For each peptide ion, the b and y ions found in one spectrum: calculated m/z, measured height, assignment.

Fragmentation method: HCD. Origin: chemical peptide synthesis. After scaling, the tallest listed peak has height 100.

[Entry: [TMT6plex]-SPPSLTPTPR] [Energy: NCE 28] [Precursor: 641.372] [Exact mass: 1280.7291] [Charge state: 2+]
|| peak_mz || abundance % || Ion ||
|| 175.119 || 4 || y1+ ||
|| 272.172 || 7 || y2+ ||
|| 317.202 || 100 || b1+ ||
|| 414.255 || 1 || b2+ ||
|| 434.748 || 4 || y8++ ||
|| 470.272 || 5 || y4+ ||
|| 483.274 || 61 || y9++ ||
|| 571.320 || 3 || y5+ ||
|| 598.340 || 2 || b4+ ||
|| 684.404 || 1 || y6+ ||
|| 711.424 || 4 || b5+ ||
|| 812.472 || 11 || b6+ ||
|| 868.489 || 5 || y8+ ||
|| 965.541 || 38 || y9+ ||
|| 1010.572 || 6 || b8+ ||
//

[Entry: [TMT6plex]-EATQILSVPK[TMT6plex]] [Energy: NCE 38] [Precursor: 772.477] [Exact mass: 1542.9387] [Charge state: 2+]
|| peak_mz || abundance % || Ion ||
|| 359.213 || 26 || b1+ ||
|| 376.276 || 11 || y1+ ||
|| 430.250 || 16 || b2+ ||
|| 473.328 || 100 || y2+ ||
|| 531.298 || 11 || b3+ ||
|| 572.397 || 6 || y3+ ||
|| 659.356 || 18 || b4+ ||
|| 885.524 || 8 || b6+ ||
|| 972.556 || 8 || b7+ ||
|| 1071.625 || 2 || b8+ ||
//

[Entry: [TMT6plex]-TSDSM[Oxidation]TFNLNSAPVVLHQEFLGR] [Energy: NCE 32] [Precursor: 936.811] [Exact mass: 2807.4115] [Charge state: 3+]
|| peak_mz || abundance % || Ion ||
|| 175.119 || 12 || y1+ ||
|| 232.140 || 6 || y2+ ||
|| 443.730 || 12 || y7++ ||
|| 492.293 || 6 || y4+ ||
|| 533.277 || 18 || b3+ ||
|| 549.806 || 12 || y9++ ||
|| 620.309 || 6 || b4+ ||
|| 621.336 || 18 || y5+ ||
|| 647.867 || 41 || y11++ ||
|| 683.385 || 6 || y12++ ||
|| 749.394 || 24 || y6+ ||
|| 767.344 || 12 || b5+ ||
|| 868.392 || 18 || b6+ ||
|| 886.453 || 35 || y7+ ||
|| 999.537 || 29 || y8+ ||
|| 1015.460 || 18 || b7+ ||
|| 1098.605 || 18 || y9+ ||
|| 1129.503 || 24 || b8+ ||
|| 1197.674 || 6 || y10+ ||
|| 1242.587 || 12 || b9+ ||
|| 1294.727 || 100 || y11+ ||
|| 1365.764 || 12 || y12+ ||
|| 1452.796 || 12 || y13+ ||
|| 1514.699 || 6 || b12+ ||
|| 1566.839 || 12 || y14+ ||
//

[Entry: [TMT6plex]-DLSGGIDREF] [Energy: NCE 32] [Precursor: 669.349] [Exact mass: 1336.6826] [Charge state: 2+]
|| peak_mz || abundance % || Ion ||
|| 166.086 || 10 || y1+ ||
|| 295.129 || 4 || y2+ ||
|| 345.197 || 71 || b1+ ||
|| 451.230 || 100 || y3+ ||
|| 458.281 || 26 || b2+ ||
|| 522.288 || 67 || b8++ ||
|| 545.313 || 23 || b3+ ||
|| 566.257 || 5 || y4+ ||
|| 586.809 || 44 || b9++ ||
|| 602.335 || 18 || b4+ ||
|| 659.356 || 47 || b5+ ||
|| 679.341 || 2 || y5+ ||
|| 736.362 || 5 || y6+ ||
|| 772.440 || 44 || b6+ ||
|| 793.384 || 17 || y7+ ||
|| 880.416 || 35 || y8+ ||
|| 887.467 || 86 || b7+ ||
|| 993.500 || 65 || y9+ ||
//

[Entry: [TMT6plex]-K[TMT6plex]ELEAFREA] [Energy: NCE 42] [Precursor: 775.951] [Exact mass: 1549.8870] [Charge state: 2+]
|| peak_mz || abundance % || Ion ||
|| 375.199 || 21 || y3+ ||
|| 479.802 || 100 || b4++ ||
|| 515.321 || 62 || b5++ ||
|| 522.267 || 34 || y4+ ||
|| 587.428 || 53 || b1+ ||
|| 588.855 || 18 || b6++ ||
|| 593.304 || 73 || y5+ ||
|| 666.906 || 11 || b7++ ||
|| 716.471 || 40 || b2+ ||
|| 722.347 || 9 || y6+ ||
|| 829.555 || 18 || b3+ ||
|| 835.431 || 30 || y7+ ||
|| 958.597 || 35 || b4+ ||
|| 964.473 || 13 || y8+ ||
|| 1029.635 || 13 || b5+ ||
//

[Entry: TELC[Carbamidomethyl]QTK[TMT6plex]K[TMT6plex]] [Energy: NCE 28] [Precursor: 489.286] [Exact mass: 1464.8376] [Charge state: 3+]
|| peak_mz || abundance % || Ion ||
|| 231.098 || 43 || b2+ ||
|| 344.182 || 8 || b3+ ||
|| 367.270 || 13 || y2++ ||
|| 376.276 || 10 || y1+ ||
|| 417.794 || 27 || y3++ ||
|| 481.824 || 54 || y4++ ||
|| 504.212 || 3 || b4+ ||
|| 561.839 || 90 || y5++ ||
|| 618.381 || 100 || y6++ ||
|| 682.902 || 4 || y7++ ||
//

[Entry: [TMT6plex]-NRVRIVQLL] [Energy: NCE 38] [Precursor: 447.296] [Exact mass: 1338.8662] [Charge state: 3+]
|| peak_mz || abundance % || Ion ||
|| 132.102 || 45 || y1+ ||
|| 245.186 || 13 || y2+ ||
|| 250.661 || 11 || b2++ ||
|| 300.195 || 1 || b3++ ||
|| 344.213 || 4 || b1+ ||
|| 378.246 || 43 || b4++ ||
|| 420.787 || 14 || y7++ ||
|| 434.788 || 16 || b5++ ||
|| 484.322 || 88 || b6++ ||
|| 500.314 || 3 || b2+ ||
|| 548.351 || 100 || b7++ ||
|| 599.383 || 1 || b3+ ||
|| 604.893 || 4 || b8++ ||
|| 840.567 || 2 || y7+ ||
|| 967.636 || 1 || b6+ ||
|| 1095.695 || 1 || b7+ ||
//

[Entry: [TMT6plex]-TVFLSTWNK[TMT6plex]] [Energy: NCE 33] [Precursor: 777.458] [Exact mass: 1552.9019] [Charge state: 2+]
|| peak_mz || abundance % || Ion ||
|| 331.218 || 4 || b1+ ||
|| 376.276 || 2 || y1+ ||
|| 430.286 || 5 || b2+ ||
|| 490.319 || 3 || y2+ ||
|| 577.355 || 4 || b3+ ||
|| 676.398 || 2 || y3+ ||
|| 690.439 || 3 || b4+ ||
|| 777.446 || 100 || y4+ ||
|| 864.478 || 3 || y5+ ||
|| 878.518 || 1 || b6+ ||
|| 977.562 || 2 || y6+ ||
|| 1064.598 || 1 || b7+ ||
|| 1124.630 || 2 || y7+ ||
|| 1178.641 || 1 || b8+ ||
|| 1223.699 || 1 || y8+ ||
//

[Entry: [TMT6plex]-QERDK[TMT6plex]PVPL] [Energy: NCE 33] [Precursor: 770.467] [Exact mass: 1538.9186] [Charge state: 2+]
|| peak_mz || abundance % || Ion ||
|| 229.155 || 26 || y2+ ||
|| 358.229 || 3 || b1+ ||
|| 487.271 || 5 || b2+ ||
|| 527.335 || 5 || y7++ ||
|| 558.332 || 22 || b5++ ||
|| 606.859 || 9 || b6++ ||
|| 656.393 || 100 || b7++ ||
|| 704.919 || 5 || b8++ ||
|| 758.399 || 67 || b4+ ||
|| 782.534 || 52 || y5+ ||
|| 897.561 || 2 || y6+ ||
|| 1053.662 || 3 || y7+ ||
|| 1182.704 || 2 || y8+ ||
|| 1311.779 || 11 || b7+ ||
//

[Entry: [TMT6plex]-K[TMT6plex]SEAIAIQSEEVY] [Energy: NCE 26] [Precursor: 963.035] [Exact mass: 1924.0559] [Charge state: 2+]
|| peak_mz || abundance % || Ion ||
|| 182.081 || 3 || y1+ ||
|| 281.150 || 4 || y2+ ||
|| 529.834 || 15 || b6++ ||
|| 586.376 || 18 || b7++ ||
|| 587.428 || 2 || b1+ ||
|| 650.405 || 28 || b8++ ||
|| 693.922 || 12 || b9++ ||
|| 754.325 || 3 || y6+ ||
|| 758.443 || 25 || b10++ ||
|| 803.503 || 3 || b3+ ||
|| 822.964 || 100 || b11++ ||
|| 872.498 || 56 || b12++ ||
|| 874.540 || 4 || b4+ ||
|| 987.624 || 8 || b5+ ||
|| 1058.661 || 7 || b6+ ||
|| 1171.745 || 9 || b7+ ||
|| 1299.804 || 3 || b8+ ||
//

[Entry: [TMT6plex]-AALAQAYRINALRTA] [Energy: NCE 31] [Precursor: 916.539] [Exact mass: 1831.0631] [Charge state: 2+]
|| peak_mz || abundance % || Ion ||
|| 191.103 || 3 || y2+ ||
|| 301.207 || 24 || b1+ ||
|| 347.204 || 6 || y3+ ||
|| 372.244 || 34 || b2+ ||
|| 460.288 || 7 || y4+ ||
|| 485.328 || 24 || b3+ ||
|| 531.325 || 9 || y5+ ||
|| 556.366 || 19 || b4+ ||
|| 645.368 || 9 || y6+ ||
|| 674.378 || 6 || y12++ ||
|| 684.424 || 13 || b5+ ||
|| 686.899 || 6 || b11++ ||
|| 730.920 || 4 || y13++ ||
|| 743.441 || 14 || b12++ ||
|| 755.461 || 10 || b6+ ||
|| 758.452 || 14 || y7+ ||
|| 766.439 || 6 || y14++ ||
|| 821.491 || 100 || b13++ ||
|| 872.015 || 28 || b14++ ||
|| 918.525 || 6 || b7+ ||
|| 1074.626 || 9 || b8+ ||
//